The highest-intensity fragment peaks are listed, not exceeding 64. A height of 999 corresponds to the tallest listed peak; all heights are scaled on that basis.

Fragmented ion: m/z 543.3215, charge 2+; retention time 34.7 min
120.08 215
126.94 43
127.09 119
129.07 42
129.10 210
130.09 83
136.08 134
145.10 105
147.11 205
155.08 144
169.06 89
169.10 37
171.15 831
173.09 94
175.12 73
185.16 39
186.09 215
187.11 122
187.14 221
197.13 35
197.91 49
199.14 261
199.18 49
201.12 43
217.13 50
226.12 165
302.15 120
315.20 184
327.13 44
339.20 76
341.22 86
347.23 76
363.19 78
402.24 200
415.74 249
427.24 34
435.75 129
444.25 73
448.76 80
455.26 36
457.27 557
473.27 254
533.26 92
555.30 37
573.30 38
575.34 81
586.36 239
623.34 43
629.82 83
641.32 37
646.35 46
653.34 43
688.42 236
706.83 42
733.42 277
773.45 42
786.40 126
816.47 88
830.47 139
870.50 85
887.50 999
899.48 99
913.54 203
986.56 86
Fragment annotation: 147.11 is y1 +K, 315.20 is y3 +PA, 402.24 is y4 +S, 473.27 is y5 +A, 586.36 is y6 +L, 733.42 is y7 +F, 830.47 is y8 +P, 415.74 is y8^2, 887.50 is y9 +G, 444.25 is y9^2, 986.56 is y10 +V, 199.14 is b2 +VV, 129.10 is y1-18, 130.09 is y1-17, 201.12 is y2-17, 455.26 is y5-18, 171.15 is a2, 127.09 is GP-28 internal, 155.08 is GP internal, 169.10 is PA internal, 302.15 is GPF internal, 120.08 is immonium F
Match: VVGPFLASPAK
Assignment confidence: uncertain
Also possible: VVGPFIASPAK [uncertain]
The I/L forms fit the peaks equally well.
Observed mass: 1084.628 Da

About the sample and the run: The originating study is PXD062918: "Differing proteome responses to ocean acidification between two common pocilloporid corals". The sample derives from Stylophora pistillata. The sample: material: whole body tissue; treatment: seawater pCO2 ~940 ppm; time: 62 days; medium: seawater at 28 C; method: Q Exactive HF, label-free. Protein cleavage by trypsin. Fragmentation by HCD.